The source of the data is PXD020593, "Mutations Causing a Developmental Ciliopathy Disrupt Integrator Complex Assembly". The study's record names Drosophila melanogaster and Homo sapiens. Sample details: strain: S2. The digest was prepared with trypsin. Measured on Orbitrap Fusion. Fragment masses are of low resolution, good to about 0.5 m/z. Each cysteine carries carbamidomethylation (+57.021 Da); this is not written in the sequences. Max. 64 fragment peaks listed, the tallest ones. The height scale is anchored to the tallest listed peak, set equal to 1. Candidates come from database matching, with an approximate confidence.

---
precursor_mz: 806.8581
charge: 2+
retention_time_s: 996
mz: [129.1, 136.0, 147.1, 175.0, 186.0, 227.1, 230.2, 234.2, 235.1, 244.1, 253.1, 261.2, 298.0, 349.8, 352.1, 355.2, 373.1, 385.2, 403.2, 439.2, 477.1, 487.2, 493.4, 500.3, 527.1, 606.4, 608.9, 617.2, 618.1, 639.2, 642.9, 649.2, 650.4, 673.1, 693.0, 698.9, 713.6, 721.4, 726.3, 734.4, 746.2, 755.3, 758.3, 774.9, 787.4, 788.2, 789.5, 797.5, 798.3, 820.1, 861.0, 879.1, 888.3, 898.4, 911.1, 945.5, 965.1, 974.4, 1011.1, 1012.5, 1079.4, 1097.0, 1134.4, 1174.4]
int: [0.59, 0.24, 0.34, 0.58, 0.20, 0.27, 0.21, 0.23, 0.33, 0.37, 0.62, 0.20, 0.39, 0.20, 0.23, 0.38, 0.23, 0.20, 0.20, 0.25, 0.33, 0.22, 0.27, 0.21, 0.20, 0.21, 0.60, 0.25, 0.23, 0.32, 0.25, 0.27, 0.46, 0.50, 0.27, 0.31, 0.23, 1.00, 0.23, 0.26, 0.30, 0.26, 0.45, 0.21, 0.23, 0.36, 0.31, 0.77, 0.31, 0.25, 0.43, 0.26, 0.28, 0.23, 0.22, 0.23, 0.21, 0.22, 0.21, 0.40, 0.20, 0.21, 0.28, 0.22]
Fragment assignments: 175.0 [y1]; 403.2 [y3]; 617.2 [y5]; 746.2 [y6]; 974.4 [y8]; 1174.4 [y10]; 253.1 [b2]; 439.2 [b4]; 639.2 [b6]; 385.2 [y3-H2O]; 235.1 [b2-H2O]; 797.5 [precursor-H2O²⁺]
Proposed peptide: HDADAELDEDVVER
Conf.: confident
Modifications: none
Elemental formula: C65H101N19O29
Calculated mass: 1611.7013 Da
Species: Drosophila melanogaster
Stretches of unproven order: H1-D2, A3-D4, A5-E6, L7-D8, D10-V11, V12-E13